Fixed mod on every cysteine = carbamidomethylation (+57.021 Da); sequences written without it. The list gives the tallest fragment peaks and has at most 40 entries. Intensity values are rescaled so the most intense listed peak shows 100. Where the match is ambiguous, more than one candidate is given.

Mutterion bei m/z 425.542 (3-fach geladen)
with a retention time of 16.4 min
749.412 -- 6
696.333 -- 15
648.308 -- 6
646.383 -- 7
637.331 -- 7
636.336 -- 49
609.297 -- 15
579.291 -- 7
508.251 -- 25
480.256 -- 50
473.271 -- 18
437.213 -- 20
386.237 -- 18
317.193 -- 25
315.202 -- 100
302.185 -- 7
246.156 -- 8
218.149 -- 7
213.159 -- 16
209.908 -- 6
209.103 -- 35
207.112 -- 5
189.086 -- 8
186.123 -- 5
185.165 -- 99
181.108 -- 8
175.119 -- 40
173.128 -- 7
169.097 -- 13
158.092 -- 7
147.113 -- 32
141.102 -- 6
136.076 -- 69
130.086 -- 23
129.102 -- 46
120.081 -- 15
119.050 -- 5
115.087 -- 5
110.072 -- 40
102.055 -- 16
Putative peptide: HAIDAASEYAAR (confident)
Modified residues: none; Formula: C54H83N17O19; Bond coverage: 9 of 11; From protein: NAD-dependent epimerase/dehydratase domain-containing protein (PTTT1_LOCUS55509, A0A8J9XAW4); Species: Phaeodactylum tricornutum; Termini: one end was not made by the enzyme; Residues the ladder does not order: H1-A2, I3-D4
Marked peaks:
175.12,y1
246.16,y2
317.19,y3
480.26,y4
609.30,y5
696.33,y6
209.10,b2
437.21,b4
508.25,b5
579.29,b6
158.09,y1-NH3
648.31,b7-H2O
181.11,a2
102.06,immonium E
110.07,immonium H
136.08,immonium Y

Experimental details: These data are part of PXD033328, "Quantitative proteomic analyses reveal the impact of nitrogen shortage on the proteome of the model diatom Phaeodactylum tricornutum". Organism(s): Phaeodactylum tricornutum. The digesting enzyme was trypsin. The peptide ions were fragmented by HCD; the mass spectrometer was Q Exactive HF.